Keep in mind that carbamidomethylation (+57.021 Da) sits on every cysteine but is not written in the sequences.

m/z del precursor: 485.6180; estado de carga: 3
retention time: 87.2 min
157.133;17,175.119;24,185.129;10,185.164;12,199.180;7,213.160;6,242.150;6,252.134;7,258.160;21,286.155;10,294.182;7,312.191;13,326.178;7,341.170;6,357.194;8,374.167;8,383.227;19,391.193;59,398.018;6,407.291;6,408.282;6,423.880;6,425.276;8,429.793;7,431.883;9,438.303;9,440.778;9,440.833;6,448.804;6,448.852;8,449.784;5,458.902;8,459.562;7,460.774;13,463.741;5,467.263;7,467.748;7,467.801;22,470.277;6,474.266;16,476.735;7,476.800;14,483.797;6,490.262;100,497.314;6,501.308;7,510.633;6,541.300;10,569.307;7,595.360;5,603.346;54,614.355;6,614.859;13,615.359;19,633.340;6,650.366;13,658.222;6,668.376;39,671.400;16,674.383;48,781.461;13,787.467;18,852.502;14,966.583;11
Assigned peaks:
- LA-CO internal, 157.133
- y1, 175.119
- LA internal, 185.129
- LV-CO internal, 185.164
- LV internal, 213.160
- a2, 258.160
- b2, 286.155
- PTL-H2O internal, 294.182
- PTL internal, 312.191
- b3, 357.194
- y3-NH3, 374.167
- APTL internal, 383.227
- y3, 391.193
- PTLL internal, 425.276
- y4, 490.262
- y9 2+, 501.308
- y5, 603.346
- b6-H2O, 650.366
- b6, 668.376
- y6, 674.383
- b7, 781.461
- y7, 787.467
- b8, 852.502
Best match: WVAPTLLALVTDR, probability 0.99
Mass error: +2.0 ppm | Backbone bonds with an ion: 9 of 12 | Protein's organism: Toxoplasma gondii | Measured neutral mass: 1453.832 Da

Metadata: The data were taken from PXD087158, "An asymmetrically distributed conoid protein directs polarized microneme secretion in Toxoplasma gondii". Taxon: Toxoplasma gondii ME49. Recorded for this sample: extract: streptavidin enrichment of biotinylated proteins, in-gel tryptic digest. Enzymatic digestion was performed using trypsin.